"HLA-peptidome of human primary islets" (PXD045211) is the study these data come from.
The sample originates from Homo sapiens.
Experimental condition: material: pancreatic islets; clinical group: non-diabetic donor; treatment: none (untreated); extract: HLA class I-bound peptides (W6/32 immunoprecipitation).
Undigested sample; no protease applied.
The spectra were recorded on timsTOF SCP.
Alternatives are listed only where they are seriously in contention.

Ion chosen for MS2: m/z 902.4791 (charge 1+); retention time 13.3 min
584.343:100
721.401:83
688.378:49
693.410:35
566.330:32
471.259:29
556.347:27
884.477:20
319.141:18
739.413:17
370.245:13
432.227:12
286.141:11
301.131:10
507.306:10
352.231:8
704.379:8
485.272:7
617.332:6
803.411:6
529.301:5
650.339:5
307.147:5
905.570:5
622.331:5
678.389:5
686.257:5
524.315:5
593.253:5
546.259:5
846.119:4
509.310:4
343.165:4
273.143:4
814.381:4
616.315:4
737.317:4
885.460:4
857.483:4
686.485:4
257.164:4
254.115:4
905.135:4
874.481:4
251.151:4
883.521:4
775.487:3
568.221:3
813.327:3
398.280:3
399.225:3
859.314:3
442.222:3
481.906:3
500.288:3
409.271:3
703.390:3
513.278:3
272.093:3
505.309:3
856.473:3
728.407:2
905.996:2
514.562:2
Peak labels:
319.141	y2+
432.227	y3+
688.378	y6+
803.411	y7+
286.141	b3+
343.165	b4+
471.259	b5+
584.343	b6+
721.401	b7+
301.131	y2-H2O+
566.330	b6-H2O+
703.390	b7-H2O+
704.379	b7-NH3+
556.347	a6+
693.410	a7+
884.477	precursor-H2O+
885.460	precursor-NH3+
251.151	int LH
257.164	int AGK
370.245	int AGKL
Best candidate: VDAGKLHY
Confidence: firm
Modified residues: none; Formula: C41H63N11O12; Calculated mass: 901.4658 Da; Mass error: +6.7 ppm; Matched intensity: 71%; Bonds covered: 7 of 7; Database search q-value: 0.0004; Species: Homo sapiens